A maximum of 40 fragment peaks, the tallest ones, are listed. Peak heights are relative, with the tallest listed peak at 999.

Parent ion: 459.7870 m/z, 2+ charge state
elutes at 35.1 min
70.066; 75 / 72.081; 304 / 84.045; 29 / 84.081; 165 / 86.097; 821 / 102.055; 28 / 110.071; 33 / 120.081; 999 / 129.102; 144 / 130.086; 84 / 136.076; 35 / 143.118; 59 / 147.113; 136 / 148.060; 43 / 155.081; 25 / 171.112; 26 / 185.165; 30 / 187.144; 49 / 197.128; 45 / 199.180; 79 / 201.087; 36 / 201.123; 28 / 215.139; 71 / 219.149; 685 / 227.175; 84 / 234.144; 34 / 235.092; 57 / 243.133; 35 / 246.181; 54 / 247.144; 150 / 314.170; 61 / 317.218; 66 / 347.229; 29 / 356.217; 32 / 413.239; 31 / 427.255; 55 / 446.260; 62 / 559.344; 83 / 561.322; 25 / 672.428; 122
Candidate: FVILEAVK
How sure: 99%
PTMs: none; Theoretical neutral mass: 917.5586 Da; Precursor mass error: +0.9 ppm; Explained intensity: 90%; Bonds covered: 6 of 7; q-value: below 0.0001; Neutral mass: 917.559 Da
Interpreted peaks: 72.081 (imm. V), 84.045 (imm. E-H2O), 84.081 (imm. K-NH3), 86.097 (imm. L/I), 102.055 (imm. E), 120.081 (imm. F), 129.102 (y1-H2O), 130.086 (y1-NH3), 143.118 (int. AV-CO), 147.113 (y1), 171.112 (int. AV), 199.180 (int. IL-CO), 201.087 (int. EA), 215.139 (int. LE-CO), 219.149 (a2), 227.175 (int. IL), 243.133 (int. LE), 246.181 (y2), 247.144 (b2), 314.170 (int. LEA), 317.218 (y3), 356.217 (int. ILE), 413.239 (int. LEAV), 427.255 (int. ILEA), 446.260 (y4), 559.344 (y5), 672.428 (y6)

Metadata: Sample origin: Aliivibrio salmonicida LFI1238. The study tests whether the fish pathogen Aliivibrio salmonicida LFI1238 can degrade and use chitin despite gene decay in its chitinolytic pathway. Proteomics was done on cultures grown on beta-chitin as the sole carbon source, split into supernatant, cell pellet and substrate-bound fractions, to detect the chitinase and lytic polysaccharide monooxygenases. Recorded for this sample: strain: LFI1238; medium: minimal medium with 1% beta-chitin as sole carbon source; time: mid-exponential phase. The digest was prepared with trypsin. For these measurements the instrument was Q Exactive and fragmentation was done by HCD.